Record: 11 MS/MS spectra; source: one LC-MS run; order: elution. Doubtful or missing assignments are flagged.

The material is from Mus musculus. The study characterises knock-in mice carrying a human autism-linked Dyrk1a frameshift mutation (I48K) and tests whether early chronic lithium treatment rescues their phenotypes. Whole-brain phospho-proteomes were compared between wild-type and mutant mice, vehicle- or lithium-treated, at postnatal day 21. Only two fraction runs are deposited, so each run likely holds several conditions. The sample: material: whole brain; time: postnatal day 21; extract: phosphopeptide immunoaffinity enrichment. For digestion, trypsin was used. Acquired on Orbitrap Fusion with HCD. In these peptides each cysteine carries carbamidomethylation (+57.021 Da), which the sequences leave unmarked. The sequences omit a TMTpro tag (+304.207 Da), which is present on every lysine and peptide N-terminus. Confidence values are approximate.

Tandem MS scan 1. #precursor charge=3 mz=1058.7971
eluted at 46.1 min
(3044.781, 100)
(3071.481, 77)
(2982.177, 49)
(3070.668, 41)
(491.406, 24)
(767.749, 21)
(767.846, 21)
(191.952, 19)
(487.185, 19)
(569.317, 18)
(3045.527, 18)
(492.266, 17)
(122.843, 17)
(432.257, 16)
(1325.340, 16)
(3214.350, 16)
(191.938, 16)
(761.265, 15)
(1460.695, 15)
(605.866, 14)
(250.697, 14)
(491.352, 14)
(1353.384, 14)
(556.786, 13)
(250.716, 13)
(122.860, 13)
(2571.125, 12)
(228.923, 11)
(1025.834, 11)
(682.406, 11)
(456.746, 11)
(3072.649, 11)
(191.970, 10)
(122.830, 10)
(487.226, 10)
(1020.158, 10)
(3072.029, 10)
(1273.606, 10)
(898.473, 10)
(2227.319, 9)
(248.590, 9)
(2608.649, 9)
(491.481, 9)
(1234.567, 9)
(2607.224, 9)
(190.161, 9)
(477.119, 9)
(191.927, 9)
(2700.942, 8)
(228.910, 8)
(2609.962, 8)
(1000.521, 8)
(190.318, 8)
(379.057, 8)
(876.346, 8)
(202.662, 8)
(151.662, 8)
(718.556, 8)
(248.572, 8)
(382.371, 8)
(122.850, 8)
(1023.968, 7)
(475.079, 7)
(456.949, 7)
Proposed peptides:
* LHNENAEMDS(ph)DSSSSGTETDLHGSLR at M+1 - 30%
* LHNENAEMDSDS(ph)SSSGTETDLHGSLR at M+1 - 15%
* LHNENAEMDSDSSSS(ph)GTETDLHGSLR at M+1 - 10%
* LHNENAEMDSDSSS(ph)SGTETDLHGSLR at M+1 - 10%
* something else - 35%
Interpreted peaks, taking the likeliest candidate: 432.26: y4; 456.75: b5^2; 492.27: b6^2; 556.79: b7^2; 569.32: y5; 682.41: y6; 898.47: y8

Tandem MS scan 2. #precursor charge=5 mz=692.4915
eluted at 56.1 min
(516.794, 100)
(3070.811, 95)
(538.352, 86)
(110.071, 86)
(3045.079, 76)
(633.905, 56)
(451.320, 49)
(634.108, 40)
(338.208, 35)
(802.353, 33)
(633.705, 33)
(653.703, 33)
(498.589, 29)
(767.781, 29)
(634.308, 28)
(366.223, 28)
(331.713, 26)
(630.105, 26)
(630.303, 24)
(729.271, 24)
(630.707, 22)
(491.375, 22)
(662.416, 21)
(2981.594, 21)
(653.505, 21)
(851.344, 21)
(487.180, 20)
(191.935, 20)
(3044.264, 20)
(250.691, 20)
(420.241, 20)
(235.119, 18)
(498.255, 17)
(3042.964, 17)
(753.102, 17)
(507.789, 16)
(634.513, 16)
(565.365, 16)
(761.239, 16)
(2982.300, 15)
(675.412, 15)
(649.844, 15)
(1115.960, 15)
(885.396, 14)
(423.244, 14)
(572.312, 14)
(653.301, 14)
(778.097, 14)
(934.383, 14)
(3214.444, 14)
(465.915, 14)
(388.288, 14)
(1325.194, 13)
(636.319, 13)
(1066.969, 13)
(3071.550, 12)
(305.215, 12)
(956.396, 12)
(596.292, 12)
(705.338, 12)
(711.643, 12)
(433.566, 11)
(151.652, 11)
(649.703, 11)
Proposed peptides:
* DTDS(ph)TGS(ph)PDRDGMPS(ph)PHEPPYHSK - 60%
* DTDST(ph)GS(ph)PDRDGMPS(ph)PHEPPYHSK - 20%
* DTDS(ph)T(ph)GSPDRDGMPS(ph)PHEPPYHSK - 10%
* something else - 10%
Interpreted peaks, taking the likeliest candidate: 110.07: H immonium; 305.22: cleaved tag; 338.21: y3^2; 420.24: b1; 433.57: y8^3; 451.32: y1; 465.92: y9^3; 507.79: y6-18^2; 516.79: y6^2; 538.35: y2; 572.31: y7-18^2; 636.32: b3; 649.84: y8^2; 675.41: y3; 705.34: b4-98; 851.34: b13-98^2

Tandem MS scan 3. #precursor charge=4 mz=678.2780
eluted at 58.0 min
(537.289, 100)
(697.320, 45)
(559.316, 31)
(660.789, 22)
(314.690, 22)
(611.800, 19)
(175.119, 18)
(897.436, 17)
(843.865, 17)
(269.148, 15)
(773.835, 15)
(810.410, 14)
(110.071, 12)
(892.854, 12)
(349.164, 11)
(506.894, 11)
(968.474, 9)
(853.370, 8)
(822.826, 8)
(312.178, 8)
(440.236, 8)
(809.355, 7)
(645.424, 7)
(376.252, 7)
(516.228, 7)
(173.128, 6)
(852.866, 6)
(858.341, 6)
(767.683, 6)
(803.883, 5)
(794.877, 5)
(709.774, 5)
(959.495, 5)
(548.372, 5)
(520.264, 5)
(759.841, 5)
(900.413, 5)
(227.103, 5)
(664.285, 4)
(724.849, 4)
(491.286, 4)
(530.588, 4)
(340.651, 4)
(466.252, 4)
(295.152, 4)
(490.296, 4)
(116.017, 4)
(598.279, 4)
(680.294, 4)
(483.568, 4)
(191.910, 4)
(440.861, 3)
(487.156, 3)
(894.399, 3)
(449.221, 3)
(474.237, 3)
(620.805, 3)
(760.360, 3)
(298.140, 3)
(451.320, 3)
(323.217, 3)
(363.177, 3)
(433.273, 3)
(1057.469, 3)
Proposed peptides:
* AGGS(ph)PAS(ph)YHGS(ph)PEASLCPQHR - 85%
* AGGS(ph)PASY(ph)HGS(ph)PEASLCPQHR - 10%
Interpreted peaks, taking the likeliest candidate: 110.07: H immonium; 175.12: y1; 227.10: internal PE; 269.15: y4^2; 295.15: y2-17; 298.14: internal PEA; 312.18: y2; 340.65: y5-17^2; 349.16: y5^2; 363.18: internal PQH; 376.25: b1; 433.27: b2; 440.24: y3; 449.22: y7^2; 490.30: b3; 520.26: y4-17; 537.29: y4; 559.32: b4-98; 680.29: y5-17; 697.32: y5; 709.77: b11-98^2; 810.41: y6; 822.83: b13-98^2; 858.34: b14-98^2; 894.40: b7-98; 897.44: y7; 968.47: y8; 1057.47: b8-98

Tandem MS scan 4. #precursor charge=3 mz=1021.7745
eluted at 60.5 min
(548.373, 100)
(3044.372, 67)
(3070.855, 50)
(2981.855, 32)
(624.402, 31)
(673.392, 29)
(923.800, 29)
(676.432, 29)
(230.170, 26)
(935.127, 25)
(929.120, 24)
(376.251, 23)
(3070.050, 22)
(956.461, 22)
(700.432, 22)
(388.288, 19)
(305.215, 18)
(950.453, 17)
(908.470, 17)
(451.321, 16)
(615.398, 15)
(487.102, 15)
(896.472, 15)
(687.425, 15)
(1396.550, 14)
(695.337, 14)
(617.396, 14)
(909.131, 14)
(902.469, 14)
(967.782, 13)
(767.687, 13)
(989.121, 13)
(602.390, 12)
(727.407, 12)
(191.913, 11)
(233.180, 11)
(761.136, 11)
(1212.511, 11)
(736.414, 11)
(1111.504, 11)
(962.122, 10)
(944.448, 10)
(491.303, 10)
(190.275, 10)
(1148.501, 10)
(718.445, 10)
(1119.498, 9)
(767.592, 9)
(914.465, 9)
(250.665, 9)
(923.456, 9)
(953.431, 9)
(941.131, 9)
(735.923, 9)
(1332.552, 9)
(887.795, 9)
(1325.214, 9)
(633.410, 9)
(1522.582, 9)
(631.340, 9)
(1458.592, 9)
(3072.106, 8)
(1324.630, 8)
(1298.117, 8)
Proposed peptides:
* AM(ox)GDEESGDS(ph)DGS(ph)PKTS(ph)PK - 70%
* AM(ox)GDEES(ph)GDSDGS(ph)PKTS(ph)PK - 25%
Interpreted peaks, taking the likeliest candidate: 305.22: cleaved tag; 376.25: b1; 451.32: y1; 548.37: y2; 617.40: y3-98; 624.40: y6-98^2; 631.34: b4-64; 673.39: y6^2; 695.34: b4; 718.45: y4-98; 736.41: y8-98^2; 953.43: b6; 989.12: precursor-98^3; 1148.50: b9-64; 1212.51: b9; 1396.55: b11-98

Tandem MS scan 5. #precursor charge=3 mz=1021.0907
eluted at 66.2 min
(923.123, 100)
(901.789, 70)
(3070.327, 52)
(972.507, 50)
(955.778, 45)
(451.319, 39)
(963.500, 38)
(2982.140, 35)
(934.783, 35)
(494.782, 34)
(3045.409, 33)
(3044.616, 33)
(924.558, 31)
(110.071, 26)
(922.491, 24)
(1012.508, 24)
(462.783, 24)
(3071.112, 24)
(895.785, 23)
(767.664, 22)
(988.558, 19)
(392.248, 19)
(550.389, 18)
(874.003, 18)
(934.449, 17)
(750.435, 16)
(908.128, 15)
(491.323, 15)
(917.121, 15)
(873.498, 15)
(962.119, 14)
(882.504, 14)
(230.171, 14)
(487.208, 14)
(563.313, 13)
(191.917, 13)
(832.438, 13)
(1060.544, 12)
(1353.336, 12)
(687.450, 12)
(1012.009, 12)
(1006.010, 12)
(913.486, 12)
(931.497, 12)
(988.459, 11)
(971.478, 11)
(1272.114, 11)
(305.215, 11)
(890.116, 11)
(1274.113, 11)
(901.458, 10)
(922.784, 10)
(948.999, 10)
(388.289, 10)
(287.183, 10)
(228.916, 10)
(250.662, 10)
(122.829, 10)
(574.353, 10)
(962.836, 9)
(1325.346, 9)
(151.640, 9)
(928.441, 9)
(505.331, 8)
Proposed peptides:
* SLS(ph)EEVES(ph)S(ph)EGEEHPGM(ox)HVK - 95%
Interpreted peaks: 110.07: H immonium; 305.22: cleaved tag; 392.25: b1; 451.32: y1; 462.78: y6-64^2; 494.78: y6^2; 505.33: b2; 550.39: y2; 563.31: y7^2; 574.35: b3-98; 687.45: y3; 832.44: b5-98; 924.56: y6-64; 988.56: y6; 1060.54: b7-98

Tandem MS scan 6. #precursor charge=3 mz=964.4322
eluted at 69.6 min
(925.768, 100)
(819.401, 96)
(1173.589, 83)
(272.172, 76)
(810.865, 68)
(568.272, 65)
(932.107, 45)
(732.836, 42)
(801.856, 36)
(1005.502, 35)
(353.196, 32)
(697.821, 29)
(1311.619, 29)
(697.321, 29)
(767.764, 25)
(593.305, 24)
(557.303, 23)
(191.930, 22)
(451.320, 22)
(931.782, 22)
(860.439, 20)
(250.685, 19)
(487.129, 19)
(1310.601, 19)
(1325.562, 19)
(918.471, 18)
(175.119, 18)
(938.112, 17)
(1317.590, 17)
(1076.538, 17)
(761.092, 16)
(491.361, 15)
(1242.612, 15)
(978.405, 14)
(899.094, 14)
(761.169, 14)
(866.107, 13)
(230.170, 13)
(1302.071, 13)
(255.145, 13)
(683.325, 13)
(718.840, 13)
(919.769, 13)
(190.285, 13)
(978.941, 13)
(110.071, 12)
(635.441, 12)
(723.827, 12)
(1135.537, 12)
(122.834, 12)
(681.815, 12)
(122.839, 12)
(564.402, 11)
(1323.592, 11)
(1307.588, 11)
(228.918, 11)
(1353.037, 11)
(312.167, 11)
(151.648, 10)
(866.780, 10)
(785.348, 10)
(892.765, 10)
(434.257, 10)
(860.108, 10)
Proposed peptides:
* ERDWEN(deam)GS(ph)NASSPASVPEYTGPR - 90%
Interpreted peaks: 175.12: y1; 255.15: y2-17; 272.17: y2; 312.17: y3-17; 353.20: b3^2; 434.26: b1; 568.27: b6^2; 593.31: y5; 723.83: b10-98^2; 810.87: b12-98^2; 819.40: y7; 918.47: y8; 931.78: precursor-98^3; 978.41: b15-18^2; 1005.50: y9; 1076.54: y10; 1135.54: b6; 1173.59: y11; 1242.61: y12-18

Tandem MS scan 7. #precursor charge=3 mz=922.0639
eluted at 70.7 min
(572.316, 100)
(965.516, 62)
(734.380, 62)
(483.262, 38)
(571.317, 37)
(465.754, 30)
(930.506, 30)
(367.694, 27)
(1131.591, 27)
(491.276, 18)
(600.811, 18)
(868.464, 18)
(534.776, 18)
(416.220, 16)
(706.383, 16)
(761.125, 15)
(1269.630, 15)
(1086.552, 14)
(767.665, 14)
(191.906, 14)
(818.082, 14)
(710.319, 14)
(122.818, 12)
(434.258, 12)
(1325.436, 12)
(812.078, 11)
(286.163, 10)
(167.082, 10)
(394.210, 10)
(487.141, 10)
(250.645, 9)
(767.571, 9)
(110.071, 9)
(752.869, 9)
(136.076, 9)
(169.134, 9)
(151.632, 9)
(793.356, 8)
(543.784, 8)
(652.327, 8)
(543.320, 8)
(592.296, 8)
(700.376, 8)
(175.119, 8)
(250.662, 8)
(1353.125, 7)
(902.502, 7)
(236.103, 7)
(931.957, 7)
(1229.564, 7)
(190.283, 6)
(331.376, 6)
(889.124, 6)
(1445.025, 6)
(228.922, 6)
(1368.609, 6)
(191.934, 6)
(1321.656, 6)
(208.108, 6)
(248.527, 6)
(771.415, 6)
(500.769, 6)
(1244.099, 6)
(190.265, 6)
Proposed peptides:
* EHYPVSS(ph)PSS(ph)PS(ph)PPAQPGGVSR - 75%
* EHYPVS(ph)SPSS(ph)PS(ph)PPAQPGGVSR - 15%
Interpreted peaks, taking the likeliest candidate: 110.07: H immonium; 136.08: Y immonium; 175.12: y1; 286.16: b2^2; 367.69: b3^2; 394.21: internal PPAQ; 416.22: b4^2; 434.26: b1; 465.75: b5^2; 483.26: y10^2; 543.32: a2; 543.78: b7-98^2; 571.32: b2; 572.32: y6; 700.38: y7; 706.38: a3; 734.38: b3; 771.42: y8; 868.46: y9; 902.50: a5; 930.51: b5; 965.52: y10; 1086.55: b7-98; 1131.59: y12-98; 1229.56: y12; 1368.61: b9

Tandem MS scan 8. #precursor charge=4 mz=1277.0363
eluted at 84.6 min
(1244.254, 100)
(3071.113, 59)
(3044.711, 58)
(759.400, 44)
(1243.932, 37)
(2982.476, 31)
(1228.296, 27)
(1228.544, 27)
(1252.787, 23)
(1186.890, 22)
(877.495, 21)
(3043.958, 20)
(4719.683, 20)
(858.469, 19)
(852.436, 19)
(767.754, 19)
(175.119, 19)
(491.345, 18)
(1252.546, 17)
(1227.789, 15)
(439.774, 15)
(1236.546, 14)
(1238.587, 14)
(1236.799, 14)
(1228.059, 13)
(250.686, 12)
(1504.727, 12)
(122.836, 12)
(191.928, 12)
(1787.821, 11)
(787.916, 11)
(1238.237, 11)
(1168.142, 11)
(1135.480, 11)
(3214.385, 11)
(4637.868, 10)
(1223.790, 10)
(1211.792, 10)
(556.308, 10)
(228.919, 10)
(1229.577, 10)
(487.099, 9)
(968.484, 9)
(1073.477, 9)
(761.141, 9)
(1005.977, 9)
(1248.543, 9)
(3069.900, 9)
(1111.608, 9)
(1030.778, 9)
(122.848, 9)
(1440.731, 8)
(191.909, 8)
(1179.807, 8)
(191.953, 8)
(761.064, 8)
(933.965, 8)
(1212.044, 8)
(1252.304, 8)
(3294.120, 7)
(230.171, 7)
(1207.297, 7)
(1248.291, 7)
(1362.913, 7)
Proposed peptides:
* GEKEETEYEYSGS(ph)EEEDDS(ph)HGEEGEPSSIM(ox)N(deam)VPGESTLR at M+1 - 35%
* something else - 65%
Interpreted peaks: 175.12: y1; 759.40: y7; 787.92: b8^2; 852.44: b9^2; 858.47: y8; 933.97: b10^2; 968.48: b11-18^2; 1440.73: y14-64; 1504.73: y14

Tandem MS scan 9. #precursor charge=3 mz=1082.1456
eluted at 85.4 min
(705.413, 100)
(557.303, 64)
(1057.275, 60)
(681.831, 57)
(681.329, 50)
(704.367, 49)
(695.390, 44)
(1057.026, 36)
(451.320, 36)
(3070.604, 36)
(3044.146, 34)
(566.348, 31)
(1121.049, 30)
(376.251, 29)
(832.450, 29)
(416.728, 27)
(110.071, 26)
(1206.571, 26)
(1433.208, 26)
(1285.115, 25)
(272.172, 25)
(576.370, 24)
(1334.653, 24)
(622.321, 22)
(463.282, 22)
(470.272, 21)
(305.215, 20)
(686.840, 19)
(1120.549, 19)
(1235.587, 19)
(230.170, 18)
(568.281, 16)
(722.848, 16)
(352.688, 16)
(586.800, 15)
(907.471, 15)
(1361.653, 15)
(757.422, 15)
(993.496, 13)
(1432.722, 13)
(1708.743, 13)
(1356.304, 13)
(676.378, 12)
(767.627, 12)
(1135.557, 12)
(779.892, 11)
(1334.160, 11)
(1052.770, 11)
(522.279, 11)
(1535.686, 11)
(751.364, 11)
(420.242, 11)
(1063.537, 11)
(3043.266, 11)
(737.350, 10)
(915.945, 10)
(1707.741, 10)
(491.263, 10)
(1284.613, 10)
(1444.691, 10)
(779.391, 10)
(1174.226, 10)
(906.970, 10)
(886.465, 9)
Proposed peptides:
* DHFPIEEAEEEDTS(ph)SQEESISPTPR at M+1 - 45%
* DHFPIEEAEEEDTSS(ph)QEESISPTPR at M+1 - 30%
* DHFPIEEAEEEDT(ph)SSQEESISPTPR at M+1 - 20%
Interpreted peaks, taking the likeliest candidate: 110.07: H immonium; 272.17: y2; 305.22: cleaved tag; 352.69: b3^2; 420.24: b1; 470.27: y4; 522.28: b6^2; 557.30: b2; 586.80: b7^2; 622.32: b8^2; 676.38: a3; 686.84: b9^2; 704.37: b3; 751.36: b10^2; 757.42: y7; 886.47: y8

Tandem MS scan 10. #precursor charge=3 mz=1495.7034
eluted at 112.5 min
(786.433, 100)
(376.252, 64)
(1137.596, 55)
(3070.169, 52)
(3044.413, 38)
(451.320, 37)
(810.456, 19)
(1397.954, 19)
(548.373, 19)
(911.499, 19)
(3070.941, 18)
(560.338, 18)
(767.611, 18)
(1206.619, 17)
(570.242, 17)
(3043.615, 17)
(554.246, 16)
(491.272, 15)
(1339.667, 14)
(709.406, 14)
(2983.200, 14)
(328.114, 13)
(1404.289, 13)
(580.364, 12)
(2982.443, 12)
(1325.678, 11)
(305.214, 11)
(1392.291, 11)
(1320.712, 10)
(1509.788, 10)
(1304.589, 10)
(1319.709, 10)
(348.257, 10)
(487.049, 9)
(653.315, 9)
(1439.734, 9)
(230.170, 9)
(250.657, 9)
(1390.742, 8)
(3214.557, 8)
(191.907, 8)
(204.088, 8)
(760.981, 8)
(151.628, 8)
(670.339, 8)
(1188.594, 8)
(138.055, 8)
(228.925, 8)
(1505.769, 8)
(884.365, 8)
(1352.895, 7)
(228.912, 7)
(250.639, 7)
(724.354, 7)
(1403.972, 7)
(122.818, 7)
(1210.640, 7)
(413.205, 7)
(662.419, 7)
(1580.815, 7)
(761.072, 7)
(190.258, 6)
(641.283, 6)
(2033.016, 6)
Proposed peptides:
* APSPEPPTEEVAAETNSTPDDLEAQDALS(ph)PETTEEK at M+1 - 70%
* APSPEPPTEEVAAETN(deam)STPDDLEAQDALS(ph)PETTEEK - 15%
* something else - 15%
Interpreted peaks, taking the likeliest candidate: 305.21: cleaved tag; 328.11: internal PDD; 348.26: a1; 376.25: b1; 451.32: y1; 554.25: internal PPTEE; 560.34: b3; 570.24: internal PDDLE; 580.36: y2; 641.28: internal PDDLEA; 653.32: internal PPTEEV; 709.41: y3; 786.43: b5; 810.46: y4; 911.50: y5; 1137.60: y7; 1206.62: y8-98; 1210.64: b9; 1304.59: y8; 1319.71: y9-98; 1320.71: y9-98 iso1; 1339.67: b10; 1390.74: y10-98; 1505.77: y11-98; 1509.79: b12; 1580.82: b13

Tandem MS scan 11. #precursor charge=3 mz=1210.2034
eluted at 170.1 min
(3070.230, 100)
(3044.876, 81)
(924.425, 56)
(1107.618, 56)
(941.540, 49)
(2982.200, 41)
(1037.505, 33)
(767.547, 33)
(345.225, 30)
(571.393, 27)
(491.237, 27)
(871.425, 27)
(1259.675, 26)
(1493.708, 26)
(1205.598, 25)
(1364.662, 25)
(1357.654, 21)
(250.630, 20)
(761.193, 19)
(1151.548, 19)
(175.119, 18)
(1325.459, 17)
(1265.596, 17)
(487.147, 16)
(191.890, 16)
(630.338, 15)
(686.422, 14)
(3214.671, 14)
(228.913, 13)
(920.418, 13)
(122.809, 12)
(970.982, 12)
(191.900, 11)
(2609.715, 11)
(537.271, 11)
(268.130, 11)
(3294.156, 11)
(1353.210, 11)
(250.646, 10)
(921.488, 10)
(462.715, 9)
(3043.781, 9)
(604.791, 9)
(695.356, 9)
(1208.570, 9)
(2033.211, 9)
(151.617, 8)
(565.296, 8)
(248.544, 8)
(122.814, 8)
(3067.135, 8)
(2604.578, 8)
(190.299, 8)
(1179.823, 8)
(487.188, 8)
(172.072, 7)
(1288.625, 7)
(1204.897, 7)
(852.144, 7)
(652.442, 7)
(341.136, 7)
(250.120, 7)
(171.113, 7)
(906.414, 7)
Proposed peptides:
* DTSSNDINGGVEPTPSTVS(ph)T(ph)PS(ph)PSADLLGLR - 40%
* DTSSNDINGGVEPTPS(ph)TVST(ph)PS(ph)PSADLLGLR - 30%
* DTSSNDINGGVEPTPST(ph)VST(ph)PS(ph)PSADLLGLR - 15%
* DTSSNDINGGVEPT(ph)PSTVST(ph)PS(ph)PSADLLGLR - 5%
Interpreted peaks, taking the likeliest candidate: 175.12: y1; 345.23: y3; 571.39: y5; 686.42: y6; 695.36: b4; 906.41: b6-18; 920.42: y17-98^2; 924.43: b6; 941.54: y9; 1037.51: b7; 1107.62: y11-98; 1151.55: b8; 1205.60: y11; 1208.57: b9; 1265.60: b10; 1288.63: y12-98; 1364.66: b11; 1493.71: b12